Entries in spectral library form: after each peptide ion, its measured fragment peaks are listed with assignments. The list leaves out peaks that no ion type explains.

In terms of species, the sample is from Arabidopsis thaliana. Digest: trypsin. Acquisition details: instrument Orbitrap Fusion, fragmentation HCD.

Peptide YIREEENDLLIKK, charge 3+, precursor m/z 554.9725
129.102 71 y1-H2O
136.075 89 immonium Y
147.112 28 y1
249.159 49 a2
275.208 56 y2
388.292 39 y3
501.375 64 y4
525.230 31 b8^2
562.302 42 b4
614.459 35 y5
691.339 34 b5
693.880 23 y11^2
729.482 19 y6
741.916 22 y12-NH3^2
820.383 55 b6
1049.450 100 b8
1162.535 24 b9
Estimated confidence: 0.99